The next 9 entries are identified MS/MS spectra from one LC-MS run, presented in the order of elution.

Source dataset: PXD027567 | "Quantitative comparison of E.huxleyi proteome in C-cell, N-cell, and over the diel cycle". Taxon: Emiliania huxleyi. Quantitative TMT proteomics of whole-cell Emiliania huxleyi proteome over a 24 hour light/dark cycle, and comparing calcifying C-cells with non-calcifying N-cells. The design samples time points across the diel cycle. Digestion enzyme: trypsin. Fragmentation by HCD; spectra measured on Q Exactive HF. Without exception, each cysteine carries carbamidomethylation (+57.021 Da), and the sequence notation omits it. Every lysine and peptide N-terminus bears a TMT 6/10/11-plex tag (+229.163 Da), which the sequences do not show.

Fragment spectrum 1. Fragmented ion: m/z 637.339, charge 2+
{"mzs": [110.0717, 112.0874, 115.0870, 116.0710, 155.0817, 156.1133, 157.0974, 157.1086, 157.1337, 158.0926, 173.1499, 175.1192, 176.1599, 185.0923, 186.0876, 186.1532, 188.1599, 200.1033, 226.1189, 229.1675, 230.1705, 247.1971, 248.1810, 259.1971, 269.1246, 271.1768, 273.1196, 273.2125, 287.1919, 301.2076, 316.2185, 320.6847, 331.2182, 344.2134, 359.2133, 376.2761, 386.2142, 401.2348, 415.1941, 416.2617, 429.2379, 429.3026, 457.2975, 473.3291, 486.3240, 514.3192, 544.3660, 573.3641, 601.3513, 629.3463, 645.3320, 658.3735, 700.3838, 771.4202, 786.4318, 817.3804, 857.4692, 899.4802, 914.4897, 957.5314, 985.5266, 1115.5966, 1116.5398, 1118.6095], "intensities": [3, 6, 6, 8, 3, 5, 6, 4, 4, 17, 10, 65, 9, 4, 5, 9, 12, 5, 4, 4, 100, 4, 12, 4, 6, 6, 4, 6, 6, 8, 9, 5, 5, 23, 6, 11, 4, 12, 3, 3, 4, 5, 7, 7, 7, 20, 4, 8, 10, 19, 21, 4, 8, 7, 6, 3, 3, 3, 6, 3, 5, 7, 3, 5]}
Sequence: NLGDAAAGAER (prob. 99%)
Formula: C49[13C]4H89N16[15N]O19; Share of listed intensity explained: 57%; Stretches of unproven order: A7-G8, A9-E10
Peak assignments: 175.1192 y1, 645.3320 y7, 817.3804 y9, 344.2134 b1, 457.2975 b2, 514.3192 b3, 629.3463 b4, 700.3838 b5, 771.4202 b6, 899.4802 b8, 157.1086 y1-H2O, 158.0926 y1-NH3, 415.1941 y4-NH3, 316.2185 a1, 429.3026 a2, 486.3240 a3, 601.3513 a4, 200.1033 internal AAG, 112.0874 immonium R-NH3, 230.1705 cleaved tag

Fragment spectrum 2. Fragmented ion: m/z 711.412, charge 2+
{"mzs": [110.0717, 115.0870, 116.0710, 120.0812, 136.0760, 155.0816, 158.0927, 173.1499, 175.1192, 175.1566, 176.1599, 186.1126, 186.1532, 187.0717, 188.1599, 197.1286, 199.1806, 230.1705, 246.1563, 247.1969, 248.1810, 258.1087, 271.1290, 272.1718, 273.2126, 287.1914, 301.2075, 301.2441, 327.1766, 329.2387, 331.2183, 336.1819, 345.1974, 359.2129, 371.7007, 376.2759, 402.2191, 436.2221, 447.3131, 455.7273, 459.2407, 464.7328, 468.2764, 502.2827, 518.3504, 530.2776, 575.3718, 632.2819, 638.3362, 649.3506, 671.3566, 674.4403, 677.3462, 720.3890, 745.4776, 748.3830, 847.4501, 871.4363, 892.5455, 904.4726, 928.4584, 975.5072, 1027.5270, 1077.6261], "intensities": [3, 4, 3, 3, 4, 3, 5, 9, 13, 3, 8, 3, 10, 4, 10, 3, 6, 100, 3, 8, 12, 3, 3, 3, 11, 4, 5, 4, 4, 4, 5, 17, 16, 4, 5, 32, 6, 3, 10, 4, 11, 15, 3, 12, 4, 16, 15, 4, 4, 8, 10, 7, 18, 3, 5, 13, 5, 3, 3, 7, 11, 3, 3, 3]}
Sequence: DGGAFAVGAAK (prob. 99%)
Formula: C58[13C]8H106N14[15N]2O18; Share of listed intensity explained: 55%; Stretches of unproven order: none
Peak assignments: 376.2759 y1, 447.3131 y2, 518.3504 y3, 575.3718 y4, 674.4403 y5, 745.4776 y6, 892.5455 y7, 1077.6261 y10, 345.1974 b1, 402.2191 b2, 459.2407 b3, 530.2776 b4, 677.3462 b5, 748.3830 b6, 847.4501 b7, 904.4726 b8, 975.5072 b9, 502.2827 a4, 649.3506 a5, 720.3890 a6, 120.0812 immonium F, 230.1705 cleaved tag

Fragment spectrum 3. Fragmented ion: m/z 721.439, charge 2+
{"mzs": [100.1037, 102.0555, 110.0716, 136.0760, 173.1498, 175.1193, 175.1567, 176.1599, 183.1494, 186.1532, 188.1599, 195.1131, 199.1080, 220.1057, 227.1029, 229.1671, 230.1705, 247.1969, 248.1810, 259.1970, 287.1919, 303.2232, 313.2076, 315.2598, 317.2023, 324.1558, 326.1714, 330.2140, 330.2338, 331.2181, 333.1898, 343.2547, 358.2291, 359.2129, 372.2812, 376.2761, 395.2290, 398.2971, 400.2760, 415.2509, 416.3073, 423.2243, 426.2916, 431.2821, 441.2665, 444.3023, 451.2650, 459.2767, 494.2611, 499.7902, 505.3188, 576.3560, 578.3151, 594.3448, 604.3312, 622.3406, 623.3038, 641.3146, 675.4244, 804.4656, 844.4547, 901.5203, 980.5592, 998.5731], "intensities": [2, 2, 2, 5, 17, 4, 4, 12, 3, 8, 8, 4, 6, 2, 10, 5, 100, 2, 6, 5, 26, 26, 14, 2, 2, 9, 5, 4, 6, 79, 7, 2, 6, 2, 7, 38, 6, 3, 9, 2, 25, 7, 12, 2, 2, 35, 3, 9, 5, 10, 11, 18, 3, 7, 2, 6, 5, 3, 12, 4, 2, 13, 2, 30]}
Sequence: TLPPEVAEK (prob. 99%)
Formula: C60[13C]8H114N12[15N]2O19; Share of listed intensity explained: 68%; Stretches of unproven order: none
Peak assignments: 376.2761 y1, 505.3188 y2, 576.3560 y3, 675.4244 y4, 804.4656 y5, 901.5203 y6, 451.2650 y6^2, 998.5731 y7, 499.7902 y7^2, 331.2181 b1, 444.3023 b2, 980.5592 y7-H2O, 426.2916 b2-H2O, 303.2232 a1, 416.3073 a2, 195.1131 internal PP, 199.1080 internal PE-CO, 227.1029 internal PE, 324.1558 internal PPE, 326.1714 internal PEV, 423.2243 internal PPEV, 494.2611 internal PPEVA, 623.3038 internal PPEVAE, 102.0555 immonium E, 230.1705 cleaved tag

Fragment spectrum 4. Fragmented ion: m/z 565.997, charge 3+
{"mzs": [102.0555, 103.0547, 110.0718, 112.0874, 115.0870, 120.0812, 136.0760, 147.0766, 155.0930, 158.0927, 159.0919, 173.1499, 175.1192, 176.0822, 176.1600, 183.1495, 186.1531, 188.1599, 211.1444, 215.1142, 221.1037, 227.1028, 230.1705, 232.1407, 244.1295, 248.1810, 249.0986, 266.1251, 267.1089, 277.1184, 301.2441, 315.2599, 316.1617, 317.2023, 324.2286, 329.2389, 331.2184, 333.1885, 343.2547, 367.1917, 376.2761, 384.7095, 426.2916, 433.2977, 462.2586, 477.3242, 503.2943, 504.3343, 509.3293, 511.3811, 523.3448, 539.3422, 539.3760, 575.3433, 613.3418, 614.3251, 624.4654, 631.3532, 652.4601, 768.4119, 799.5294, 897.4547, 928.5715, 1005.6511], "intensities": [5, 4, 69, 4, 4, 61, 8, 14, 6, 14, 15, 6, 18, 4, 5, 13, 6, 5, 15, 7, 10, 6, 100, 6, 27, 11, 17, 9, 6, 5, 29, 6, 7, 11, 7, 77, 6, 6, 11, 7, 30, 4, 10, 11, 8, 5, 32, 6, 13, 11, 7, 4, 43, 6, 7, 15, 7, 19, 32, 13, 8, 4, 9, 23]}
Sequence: VPLLFEHQGLTGR (prob. 99%)
Formula: C75[13C]4H127N20[15N]O20; Share of listed intensity explained: 71%; Stretches of unproven order: G9-L10
Peak assignments: 175.1192 y1, 232.1407 y2, 333.1885 y3, 503.2943 y5, 631.3532 y6, 768.4119 y7, 384.7095 y7^2, 897.4547 y8, 329.2389 b1, 426.2916 b2, 539.3760 b3, 652.4601 b4, 799.5294 b5, 928.5715 b6, 158.0927 y1-NH3, 215.1142 y2-NH3, 316.1617 y3-NH3, 613.3418 y6-H2O, 614.3251 y6-NH3, 301.2441 a1, 511.3811 a3, 624.4654 a4, 183.1495 internal PL-CO, 211.1444 internal PL, 249.0986 internal EH-H2O, 266.1251 internal HQ, 267.1089 internal EH, 277.1184 internal FE, 324.2286 internal PLL, 102.0555 immonium E, 110.0718 immonium H, 112.0874 immonium R-NH3, 120.0812 immonium F, 230.1705 cleaved tag

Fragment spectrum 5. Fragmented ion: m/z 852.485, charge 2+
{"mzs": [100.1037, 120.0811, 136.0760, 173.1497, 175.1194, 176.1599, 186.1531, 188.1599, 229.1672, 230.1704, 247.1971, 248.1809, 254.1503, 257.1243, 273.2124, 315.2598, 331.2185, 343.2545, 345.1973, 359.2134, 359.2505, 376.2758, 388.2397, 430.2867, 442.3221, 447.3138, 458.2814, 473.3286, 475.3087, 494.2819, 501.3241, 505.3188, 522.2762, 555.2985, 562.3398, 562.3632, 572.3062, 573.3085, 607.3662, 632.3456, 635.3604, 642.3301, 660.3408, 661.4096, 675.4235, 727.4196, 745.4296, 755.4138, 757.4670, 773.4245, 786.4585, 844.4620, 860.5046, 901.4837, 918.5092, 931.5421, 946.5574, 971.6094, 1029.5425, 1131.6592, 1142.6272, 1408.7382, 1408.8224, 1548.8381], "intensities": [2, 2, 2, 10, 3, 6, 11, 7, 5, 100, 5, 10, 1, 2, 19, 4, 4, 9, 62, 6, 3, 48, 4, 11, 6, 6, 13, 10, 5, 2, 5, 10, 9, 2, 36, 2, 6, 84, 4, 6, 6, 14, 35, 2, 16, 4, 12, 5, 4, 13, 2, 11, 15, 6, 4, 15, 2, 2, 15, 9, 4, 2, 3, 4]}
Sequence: DLDSIAGQIGEK (prob. 99%)
Formula: C68[13C]8H128N16[15N]2O25; Share of listed intensity explained: 73%; Stretches of unproven order: none
Peak assignments: 376.2758 y1, 505.3188 y2, 562.3398 y3, 675.4235 y4, 860.5046 y6, 931.5421 y7, 1131.6592 y9, 345.1973 b1, 458.2814 b2, 573.3085 b3, 660.3408 b4, 773.4245 b5, 844.4620 b6, 901.4837 b7, 1029.5425 b8, 1142.6272 b9, 359.2505 y1-NH3, 786.4585 y5-NH3, 555.2985 b3-H2O, 642.3301 b4-H2O, 755.4138 b5-H2O, 430.2867 a2, 632.3456 a4, 745.4296 a5, 257.1243 internal AGQ, 230.1704 cleaved tag

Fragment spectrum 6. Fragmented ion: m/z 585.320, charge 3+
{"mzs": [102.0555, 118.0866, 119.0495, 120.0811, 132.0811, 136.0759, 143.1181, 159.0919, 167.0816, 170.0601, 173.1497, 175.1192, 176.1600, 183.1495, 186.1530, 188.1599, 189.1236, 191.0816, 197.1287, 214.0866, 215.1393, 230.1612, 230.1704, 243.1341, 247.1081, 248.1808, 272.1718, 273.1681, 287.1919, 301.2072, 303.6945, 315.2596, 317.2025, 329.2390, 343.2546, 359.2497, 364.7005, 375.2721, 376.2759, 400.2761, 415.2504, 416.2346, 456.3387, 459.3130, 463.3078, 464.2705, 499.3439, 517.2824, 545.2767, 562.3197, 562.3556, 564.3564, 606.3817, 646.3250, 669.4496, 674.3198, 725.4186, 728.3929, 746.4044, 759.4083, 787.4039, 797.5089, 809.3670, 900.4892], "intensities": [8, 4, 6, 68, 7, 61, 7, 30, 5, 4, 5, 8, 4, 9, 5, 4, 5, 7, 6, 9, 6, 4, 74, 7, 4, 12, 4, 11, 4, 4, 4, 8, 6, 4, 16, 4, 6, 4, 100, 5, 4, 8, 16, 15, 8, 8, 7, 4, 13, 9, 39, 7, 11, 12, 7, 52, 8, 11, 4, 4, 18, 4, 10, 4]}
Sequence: GEEEILEYWK (prob. 99%)
Formula: C76[13C]8H126N14[15N]2O24; Share of listed intensity explained: 56%; Stretches of unproven order: none
Peak assignments: 376.2759 y1, 562.3556 y2, 725.4186 y3, 287.1919 b1, 416.2346 b2, 545.2767 b3, 674.3198 b4, 787.4039 b5, 900.4892 b6, 359.2497 y1-NH3, 273.1681 y2-NH3^2, 517.2824 a3, 646.3250 a4, 759.4083 a5, 215.1393 internal EI-CO, 243.1341 internal EI, 102.0555 immonium E, 136.0759 immonium Y, 159.0919 immonium W, 230.1704 cleaved tag

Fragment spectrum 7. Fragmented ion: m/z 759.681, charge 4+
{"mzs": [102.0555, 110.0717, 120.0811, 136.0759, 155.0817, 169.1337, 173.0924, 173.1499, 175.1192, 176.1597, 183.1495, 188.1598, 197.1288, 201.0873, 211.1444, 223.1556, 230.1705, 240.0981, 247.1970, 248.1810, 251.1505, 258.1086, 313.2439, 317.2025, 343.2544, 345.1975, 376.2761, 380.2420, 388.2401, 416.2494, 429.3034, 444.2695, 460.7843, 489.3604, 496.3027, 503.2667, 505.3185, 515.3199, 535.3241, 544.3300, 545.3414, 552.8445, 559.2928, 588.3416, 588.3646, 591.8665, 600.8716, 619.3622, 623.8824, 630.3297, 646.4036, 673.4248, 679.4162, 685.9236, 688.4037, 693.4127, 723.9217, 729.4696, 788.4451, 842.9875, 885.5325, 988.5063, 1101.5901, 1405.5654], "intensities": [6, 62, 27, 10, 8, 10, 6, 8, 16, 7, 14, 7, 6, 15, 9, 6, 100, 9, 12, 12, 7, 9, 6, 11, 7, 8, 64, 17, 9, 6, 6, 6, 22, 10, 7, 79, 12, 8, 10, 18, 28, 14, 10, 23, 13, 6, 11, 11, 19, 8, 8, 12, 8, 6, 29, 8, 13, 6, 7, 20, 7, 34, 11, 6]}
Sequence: SADPFAKPIIEGIHLGAAEDVASLR (prob. 90%)
Formula: C131[13C]8H225N33[15N]2O40; Share of listed intensity explained: 45%; Stretches of unproven order: P4-K7, P8-I9, I10-G12, I13-H14, G16-D20, V21-L24
Peak assignments: 175.1192 y1, 545.3414 y5, 988.5063 y10, 1101.5901 y11, 317.2025 b1, 388.2401 b2, 503.2667 b3, 588.3416 b7^2, 693.4127 b9^2, 842.9875 b12^2, 673.4248 internal PFAK, 102.0555 immonium E, 110.0717 immonium H, 120.0811 immonium F, 230.1705 cleaved tag

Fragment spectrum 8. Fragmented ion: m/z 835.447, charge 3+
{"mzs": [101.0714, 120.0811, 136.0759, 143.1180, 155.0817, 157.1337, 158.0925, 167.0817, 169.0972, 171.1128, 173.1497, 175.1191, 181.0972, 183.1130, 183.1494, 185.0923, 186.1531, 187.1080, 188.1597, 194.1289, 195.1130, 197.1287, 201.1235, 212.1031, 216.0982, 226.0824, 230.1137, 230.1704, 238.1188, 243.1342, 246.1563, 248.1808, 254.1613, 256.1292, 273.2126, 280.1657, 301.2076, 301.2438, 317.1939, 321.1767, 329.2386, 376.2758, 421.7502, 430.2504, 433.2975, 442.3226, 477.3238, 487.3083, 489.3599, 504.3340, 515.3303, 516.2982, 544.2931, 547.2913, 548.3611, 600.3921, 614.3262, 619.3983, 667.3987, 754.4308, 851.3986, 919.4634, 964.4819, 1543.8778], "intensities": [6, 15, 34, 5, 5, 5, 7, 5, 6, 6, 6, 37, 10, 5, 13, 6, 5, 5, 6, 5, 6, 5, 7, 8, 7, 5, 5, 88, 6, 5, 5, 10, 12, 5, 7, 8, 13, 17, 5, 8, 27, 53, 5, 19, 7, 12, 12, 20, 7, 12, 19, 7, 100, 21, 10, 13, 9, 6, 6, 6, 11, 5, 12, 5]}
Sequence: VSALNQLDDGAEVDYAALLAAR (prob. 90%)
Formula: C106[13C]4H179N28[15N]O37; Share of listed intensity explained: 31%; Stretches of unproven order: S2-A3, N5-L19
Peak assignments: 175.1191 y1, 246.1563 y2, 317.1939 y3, 329.2386 b1, 487.3083 b3, 600.3921 b4, 158.0925 y1-NH3, 301.2438 a1, 101.0714 immonium Q, 136.0759 immonium Y, 230.1704 cleaved tag

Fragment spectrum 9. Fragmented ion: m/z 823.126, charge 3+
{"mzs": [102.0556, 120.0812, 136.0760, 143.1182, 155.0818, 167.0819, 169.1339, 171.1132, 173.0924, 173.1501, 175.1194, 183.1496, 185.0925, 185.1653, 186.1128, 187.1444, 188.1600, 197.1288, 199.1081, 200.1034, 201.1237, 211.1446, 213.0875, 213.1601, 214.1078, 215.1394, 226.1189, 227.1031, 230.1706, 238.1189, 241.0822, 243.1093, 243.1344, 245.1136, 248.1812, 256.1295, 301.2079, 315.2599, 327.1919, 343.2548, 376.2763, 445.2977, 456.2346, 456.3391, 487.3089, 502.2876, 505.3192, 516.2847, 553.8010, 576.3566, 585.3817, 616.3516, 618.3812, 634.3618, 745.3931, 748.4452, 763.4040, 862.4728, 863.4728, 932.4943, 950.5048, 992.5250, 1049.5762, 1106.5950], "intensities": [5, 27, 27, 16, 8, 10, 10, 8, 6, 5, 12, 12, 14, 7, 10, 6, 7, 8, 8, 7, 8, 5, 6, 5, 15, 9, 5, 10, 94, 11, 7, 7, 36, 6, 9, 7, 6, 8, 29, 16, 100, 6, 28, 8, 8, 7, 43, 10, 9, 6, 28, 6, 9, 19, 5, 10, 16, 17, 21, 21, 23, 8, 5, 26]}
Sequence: LLEYDSVGIATTLVEEEK (prob. 99%)
Formula: C105[13C]8H185N21[15N]2O37; Share of listed intensity explained: 65%; Stretches of unproven order: I9-L13
Peak assignments: 376.2763 y1, 505.3192 y2, 634.3618 y3, 763.4040 y4, 862.4728 y5, 343.2548 b1, 456.3391 b2, 585.3817 b3, 748.4452 b4, 863.4728 b5, 950.5048 b6, 1049.5762 b7, 1106.5950 b8, 487.3089 y2-H2O, 616.3516 y3-H2O, 745.3931 y4-H2O, 932.4943 b6-H2O, 315.2599 a1, 143.1182 internal GI-CO, 155.0818 internal AT-H2O, 171.1132 internal GI, 173.0924 internal AT, 185.1653 internal LV-CO, 187.1444 internal TL-CO, 197.1288 internal TL-H2O, 213.1601 internal LV, 215.1394 internal TL, 243.1344 internal LE, 102.0556 immonium E, 136.0760 immonium Y, 230.1706 cleaved tag